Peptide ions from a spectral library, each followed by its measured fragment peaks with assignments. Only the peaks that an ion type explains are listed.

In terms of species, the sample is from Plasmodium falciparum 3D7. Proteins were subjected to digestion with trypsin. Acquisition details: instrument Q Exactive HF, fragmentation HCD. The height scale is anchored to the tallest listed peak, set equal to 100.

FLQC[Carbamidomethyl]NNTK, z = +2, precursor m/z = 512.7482
74.061		5.4 immonium T
84.045		18.3 immonium Q-NH3
84.081		31.7 immonium K-NH3
86.097		55.9 immonium L/I
87.056		4.5 immonium N
101.071		15.6 immonium Q
101.108		2.5 immonium K
120.081		100.0 immonium F
129.102		30.2 y1-H2O
130.087		11.3 y1-NH3
147.113		13.6 y1
229.094		2.2 NN internal
230.151		3.7 y2-H2O
233.165		34.1 a2
248.161		10.3 y2
261.158		4.2 b2
275.082		2.4 C[Carbamidomethyl]N internal
362.203		3.4 y3
459.218		3.4 y4-NH3
476.247		6.1 y4
636.281		9.5 y5
746.326		2.7 y6-H2O
747.310		10.6 y6-NH3
764.338		3.9 y6
Assignment confidence: 0.99

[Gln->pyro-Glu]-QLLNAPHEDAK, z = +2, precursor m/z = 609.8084
86.097		100.0 immonium L/I
87.056		7.1 immonium N
101.071		5.2 immonium Q
102.055		5.2 immonium E
110.072		15.4 immonium H
129.102		70.3 y1-H2O
130.086		14.8 y1-NH3
147.113		27.7 y1
187.072		6.7 DA internal
197.128		9.2 a2
200.139		5.8 y2-H2O
201.123		4.6 y2-NH3
207.125		3.6 PH-CO internal
218.150		27.2 y2
228.134		22.8 LN internal
235.119		19.3 PH internal
267.110		4.4 HE internal
310.213		3.8 a3
333.177		5.2 y3
338.207		9.0 b3
348.668		3.9 y6 2+
364.161		5.9 PHE internal
382.133		7.5 HED internal
444.206		4.0 y4-H2O
452.247		4.0 b4
453.172		3.3 HEDA internal
462.218		7.5 y4
479.188		15.0 PHED internal
523.287		7.9 b5
550.226		9.9 PHEDA internal
599.276		12.2 y5
678.318		3.9 y6-H2O
696.331		31.2 y6
767.366		8.3 y7
864.382		3.1 y8-NH3
881.404		4.7 y8
Assignment confidence: 0.99

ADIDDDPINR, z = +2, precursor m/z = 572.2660
86.097		100.0 immonium L/I
87.056		6.2 immonium N
88.040		3.6 immonium D
112.087		2.2 immonium R-NH3
158.093		2.6 y1-NH3
159.077		10.6 a2
175.119		15.3 y1
183.149		4.4 PI-CO internal
187.071		11.1 b2
201.123		18.2 DI-CO internal
211.144		3.3 PI internal
229.117		8.5 DI internal
272.135		5.3 y2-NH3
289.162		4.3 y2
325.187		1.6 PIN internal
344.146		2.5 DID internal
346.088		2.7 DDD internal
402.244		2.0 y3
443.143		1.9 DDDP internal
482.271		6.7 y4-NH3
499.299		90.0 y4
597.300		1.4 y5-NH3
614.324		9.8 y5
729.353		9.0 y6
827.359		1.8 y7-NH3
844.379		17.6 y7
957.458		2.0 y8
Assignment confidence: 0.99

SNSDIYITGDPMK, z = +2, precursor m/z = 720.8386
129.102		19.3 y1-H2O
130.086		12.5 y1-NH3
136.076		24.9 immonium Y
141.066		6.6 TG-H2O internal
147.113		24.5 y1
159.076		3.5 TG internal
174.087		8.5 a2
184.071		4.9 b2-H2O
185.056		20.0 b2-NH3
201.105		15.7 PM-CO internal
202.082		57.9 b2
203.066		6.5 SD internal
215.138		5.4 IT internal
229.099		20.3 PM internal
249.159		14.2 IY-CO internal
271.102		7.6 b3-H2O
272.087		6.9 b3-NH3
274.103		6.2 TGD internal
277.154		10.9 IY internal
278.154		16.4 y2
289.113		7.6 b3
316.150		11.6 SDI internal
357.193		6.5 y3-H2O
375.206		100.0 y3
386.130		11.9 b4-H2O
387.114		16.8 b4-NH3
392.180		3.8 DIY internal
404.142		20.7 b4
479.211		3.9 SDIY internal
490.233		7.3 y4
500.199		3.4 b5-NH3
547.255		14.9 y5
648.303		33.7 y6
761.388		21.6 y7
924.448		28.4 y8
1239.585		4.2 y11
Assignment confidence: 0.99

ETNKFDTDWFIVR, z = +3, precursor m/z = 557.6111
120.081		72.0 immonium F
158.093		10.6 y1-NH3
159.092		100.0 immonium W
175.119		51.2 y1
185.165		13.9 IV-CO internal
199.071		4.0 DT-H2O internal
213.088		5.2 b2-H2O
213.159		8.1 IV internal
217.081		4.2 DT internal
233.165		13.3 FI-CO internal
235.107		6.4 FD-CO internal
257.161		20.5 y2-NH3
261.159		8.4 FI internal
263.102		5.8 FD internal
274.118		4.7 DW-CO internal
274.188		22.6 y2
302.113		4.6 DW internal
306.160		6.0 WF-CO internal
327.129		3.8 b3-H2O
334.156		6.8 WF internal
370.245		5.1 y3-NH3
387.271		47.2 y3
517.314		4.5 y4-NH3
534.340		61.9 y4
602.293		8.0 b5-H2O
717.316		7.0 b6-H2O
720.420		23.7 y5
Assignment confidence: 0.99

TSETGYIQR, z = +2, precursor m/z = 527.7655
74.061		53.7 a1
84.045		40.0 immonium E-H2O
86.097		98.5 immonium L/I
101.071		20.1 immonium Q
102.055		45.7 immonium E
112.088		11.1 immonium R-NH3
136.076		100.0 immonium Y
158.093		10.6 y1-NH3
161.092		49.2 a2
171.076		29.0 b2-H2O
175.119		71.1 y1
189.087		34.5 b2
199.072		10.5 SE-H2O internal
217.081		9.3 SE internal
286.151		19.3 y2-NH3
300.118		15.1 b3-H2O
303.177		15.7 y2
322.141		10.0 TGY internal
399.233		8.9 y3-NH3
416.261		21.7 y3
579.325		12.1 y4
636.348		38.2 y5
737.395		49.3 y6
848.426		10.1 y7-H2O
866.439		30.8 y7
Assignment confidence: 0.90